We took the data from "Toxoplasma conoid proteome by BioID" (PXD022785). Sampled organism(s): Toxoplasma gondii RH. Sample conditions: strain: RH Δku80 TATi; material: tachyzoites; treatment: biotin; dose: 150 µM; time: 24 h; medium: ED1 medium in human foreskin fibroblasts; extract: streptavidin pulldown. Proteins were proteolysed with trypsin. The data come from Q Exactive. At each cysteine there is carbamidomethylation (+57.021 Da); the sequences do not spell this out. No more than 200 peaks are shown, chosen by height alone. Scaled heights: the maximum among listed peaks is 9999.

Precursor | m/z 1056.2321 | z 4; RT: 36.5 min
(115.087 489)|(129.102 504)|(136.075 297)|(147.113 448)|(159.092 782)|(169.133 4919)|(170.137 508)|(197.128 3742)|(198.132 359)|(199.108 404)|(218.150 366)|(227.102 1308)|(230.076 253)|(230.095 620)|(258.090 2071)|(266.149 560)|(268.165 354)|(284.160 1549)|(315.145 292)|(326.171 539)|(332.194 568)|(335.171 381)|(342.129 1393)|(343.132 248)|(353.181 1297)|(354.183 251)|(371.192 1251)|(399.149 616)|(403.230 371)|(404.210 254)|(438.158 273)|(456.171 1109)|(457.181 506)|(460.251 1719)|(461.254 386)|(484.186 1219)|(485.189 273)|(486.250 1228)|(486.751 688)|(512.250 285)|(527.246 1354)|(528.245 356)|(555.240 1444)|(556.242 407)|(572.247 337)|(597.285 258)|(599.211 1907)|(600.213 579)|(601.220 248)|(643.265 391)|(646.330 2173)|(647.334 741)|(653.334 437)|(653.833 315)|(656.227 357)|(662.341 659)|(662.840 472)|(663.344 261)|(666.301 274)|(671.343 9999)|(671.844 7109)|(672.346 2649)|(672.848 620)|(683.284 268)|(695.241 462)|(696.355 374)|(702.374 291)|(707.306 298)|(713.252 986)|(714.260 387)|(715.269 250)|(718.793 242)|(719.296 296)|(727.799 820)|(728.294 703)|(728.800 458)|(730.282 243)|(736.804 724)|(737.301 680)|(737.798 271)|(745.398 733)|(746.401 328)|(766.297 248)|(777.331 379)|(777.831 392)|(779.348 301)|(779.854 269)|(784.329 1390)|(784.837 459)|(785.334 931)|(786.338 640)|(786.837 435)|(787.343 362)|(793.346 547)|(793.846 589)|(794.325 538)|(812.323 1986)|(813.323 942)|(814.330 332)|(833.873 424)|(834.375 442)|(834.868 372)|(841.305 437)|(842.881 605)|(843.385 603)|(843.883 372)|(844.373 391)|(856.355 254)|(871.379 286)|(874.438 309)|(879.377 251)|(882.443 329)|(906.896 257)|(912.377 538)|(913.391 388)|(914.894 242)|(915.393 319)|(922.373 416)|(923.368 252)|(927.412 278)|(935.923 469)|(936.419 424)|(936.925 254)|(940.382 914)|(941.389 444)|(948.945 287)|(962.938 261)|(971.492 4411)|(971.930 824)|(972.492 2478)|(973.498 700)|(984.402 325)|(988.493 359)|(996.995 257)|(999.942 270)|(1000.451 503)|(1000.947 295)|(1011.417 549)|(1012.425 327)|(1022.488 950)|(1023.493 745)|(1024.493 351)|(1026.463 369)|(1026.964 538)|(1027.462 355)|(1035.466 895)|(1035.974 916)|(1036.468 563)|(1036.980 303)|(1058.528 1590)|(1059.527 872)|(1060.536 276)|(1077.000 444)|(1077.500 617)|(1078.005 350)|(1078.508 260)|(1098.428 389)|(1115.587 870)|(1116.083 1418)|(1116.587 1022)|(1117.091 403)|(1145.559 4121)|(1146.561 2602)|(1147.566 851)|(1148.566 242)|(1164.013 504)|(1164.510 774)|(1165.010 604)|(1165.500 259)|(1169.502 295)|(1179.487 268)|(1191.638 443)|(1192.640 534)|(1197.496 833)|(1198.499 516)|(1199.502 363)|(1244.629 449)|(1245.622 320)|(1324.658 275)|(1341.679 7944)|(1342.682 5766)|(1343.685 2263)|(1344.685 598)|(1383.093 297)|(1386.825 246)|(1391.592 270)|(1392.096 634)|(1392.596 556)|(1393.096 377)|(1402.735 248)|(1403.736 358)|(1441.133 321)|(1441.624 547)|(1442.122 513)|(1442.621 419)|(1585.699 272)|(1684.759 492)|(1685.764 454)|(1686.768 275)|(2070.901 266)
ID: ISAPHCPNCGYNTLVWAGAPCPEDGGVPVSSPEVWGANAK (near certain)
Modified residues: only the fixed ones
Calculated monoisotopic mass: 4220.9143 Da
Mass error: -3.5 ppm
Matched intensity: 74%
Backbone bonds with an ion: 22 of 39
From protein: Uncharacterized protein (BN1205_062040, V4YRN2)
Protein positions: 361-400
Species: Toxoplasma gondii
Residues whose order the peaks leave open: I1-C6, P7-T13, A17-G18, P20-C21, P22-G26
Fragment matches: 671.343 y13(2+), 1341.679 y13, 671.844 y13(2+) M+1, 1342.682 y13 M+1, 169.133 int VP-CO, 971.492 y9, 1145.559 y11, 197.128 int VP, 672.346 y13(2+) M+2, 1146.561 y11 M+1, 972.492 y9 M+1, 1343.685 y13 M+2, 646.330 y6, 258.090 int CP, 599.211 int PCPED, 460.251 y5, 1058.528 y10, 284.160 int PVS, 555.240 int PEDGGV, 342.129 int PED, 227.102 int PE, 371.192 int PVSS, 486.250 y9(2+), 484.186 int PCPE, 456.171 int PEDGG, 1035.974 b19(2+) M+1, 1035.466 b19(2+), 1059.527 y10 M+1, 1147.566 y11 M+2, 727.799 b13-H2O(2+), 159.092 Imm-W, 1164.510 b21(2+) M+1, 647.334 y6 M+1, 745.398 y7, 736.804 b13(2+), 728.294 b13-H2O(2+) M+1, 973.498 y9 M+2, 486.751 y9(2+) M+1, 737.301 b13(2+) M+1, 662.341 y13-H2O(2+), 1392.096 b26(2+) M+1, 230.095 int CP-CO, 672.848 y13(2+) M+3, 1077.500 y21(2+) M+1, 399.149 int PEDG, 842.881 b15(2+), 1165.010 b21(2+) M+2, 843.385 b15(2+) M+1, 1344.685 y13 M+3, 793.846 b14(2+) M+1, 600.213 int PCPED M+1, 332.194 y3, 1036.468 b19(2+) M+2, 266.149 int PVS-H2O, 1392.596 b26(2+) M+2, 1441.624 b27(2+) M+1, 793.346 b14(2+), 326.171 int PEV, 1026.964 b19-NH3(2+), 1442.122 b27(2+) M+2, 170.137 int VP-CO M+1, 1164.013 b21(2+), 129.102 y1-H2O, 1000.451 b18(2+) M+1, 1684.759 b15, 662.840 y13-H2O(2+) M+1, 935.923 b16(2+), 728.800 b13-H2O(2+) M+2, 1685.764 b15 M+1, 1244.629 y12, 147.113 y1, 1077.000 y21(2+), 834.375 b15-H2O(2+) M+1, 833.873 b15-H2O(2+), 936.419 b16(2+) M+1, 1442.621 b27(2+) M+3, 556.242 int PEDGGV M+1, 199.108 int PE-CO, 461.254 y5 M+1, 1393.096 b26(2+) M+3, 843.883 b15(2+) M+2, 403.230 y4, 1026.463 b19-H2O(2+), 218.150 y2, 198.132 int VP M+1, 1027.462 b19-NH3(2+) M+1, 1078.005 y21(2+) M+2, 746.401 y7 M+1, 1441.133 b27(2+), 1245.622 y12 M+1, 874.438 y8, 1383.093 b26-NH3(2+), 136.075 Imm-Y, 1000.947 b18(2+) M+2, 315.145 int WAG, 512.250 int PEVW, 927.412 b16-NH3(2+), 1060.536 y10 M+2, 1686.768 b15 M+2, 1324.658 y13-NH3, 666.301 b6, 485.189 int PCPE M+1, 1585.699 b14, 737.798 b13(2+) M+2, 1391.592 b26(2+), 999.942 b18(2+), 663.344 y13-H2O(2+) M+2, 1078.508 y21(2+) M+3, 597.285 int PVSSPE, 936.925 b16(2+) M+2, 230.076 int DGG, 601.220 int PCPED M+2, 343.132 int PED M+1, 1148.566 y11 M+3